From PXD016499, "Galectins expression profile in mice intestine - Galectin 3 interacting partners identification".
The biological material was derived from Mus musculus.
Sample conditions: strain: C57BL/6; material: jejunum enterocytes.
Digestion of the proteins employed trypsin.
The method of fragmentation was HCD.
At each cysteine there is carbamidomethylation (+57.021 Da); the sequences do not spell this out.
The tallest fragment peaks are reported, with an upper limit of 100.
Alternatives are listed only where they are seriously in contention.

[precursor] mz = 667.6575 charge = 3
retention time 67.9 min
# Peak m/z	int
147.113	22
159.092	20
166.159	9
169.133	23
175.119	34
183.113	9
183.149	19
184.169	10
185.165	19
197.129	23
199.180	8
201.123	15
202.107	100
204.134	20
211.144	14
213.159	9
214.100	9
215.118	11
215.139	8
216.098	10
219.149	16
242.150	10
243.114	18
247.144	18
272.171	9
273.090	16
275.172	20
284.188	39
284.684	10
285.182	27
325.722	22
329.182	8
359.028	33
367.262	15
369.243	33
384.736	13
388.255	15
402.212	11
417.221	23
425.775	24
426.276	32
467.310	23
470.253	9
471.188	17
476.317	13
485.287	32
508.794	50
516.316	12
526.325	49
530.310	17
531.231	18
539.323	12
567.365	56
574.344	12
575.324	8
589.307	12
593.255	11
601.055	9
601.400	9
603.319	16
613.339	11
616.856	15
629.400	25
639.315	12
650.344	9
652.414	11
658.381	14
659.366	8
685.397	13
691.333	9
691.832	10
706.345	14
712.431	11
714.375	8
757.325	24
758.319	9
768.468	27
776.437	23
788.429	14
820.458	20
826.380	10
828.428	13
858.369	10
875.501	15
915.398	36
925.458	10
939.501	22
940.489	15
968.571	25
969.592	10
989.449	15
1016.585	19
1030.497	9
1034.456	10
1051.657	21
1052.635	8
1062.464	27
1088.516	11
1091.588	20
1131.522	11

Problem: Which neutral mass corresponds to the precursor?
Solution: Applying (m/z − 1.00728) × 3 yields 1999.951 Da.

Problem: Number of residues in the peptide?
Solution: Residues: 17.

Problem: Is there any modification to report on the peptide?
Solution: Modified: yes (oxidation on M11).

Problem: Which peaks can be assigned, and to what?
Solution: {"147.113": "y1", "204.134": "y2", "275.172": "y3", "388.255": "y4", "470.253": "y8^2", "516.316": "y5", "531.231": "b4", "629.400": "y6", "712.431": "y7-CH4SO", "757.325": "b6", "776.437": "y7", "858.369": "b7", "875.501": "y8-CH4SO", "915.398": "b8", "939.501": "y8", "1062.464": "b9"}

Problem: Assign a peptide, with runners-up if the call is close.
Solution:
#1 CVRDPETGFYM(+15.99)LQLAGK, 99%

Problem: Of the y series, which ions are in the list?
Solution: y1, y2, y3, y4, y5, y6, y7 and y8.

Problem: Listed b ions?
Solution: b4, b6, b7, b8 and b9.

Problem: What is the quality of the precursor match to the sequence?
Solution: The calculated m/z comes out at 667.6571, for an error of +0.6 ppm.

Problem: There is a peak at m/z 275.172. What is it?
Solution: What appears at m/z 275.172 is y3, namely the last 3 residues (AGK), charge 1+.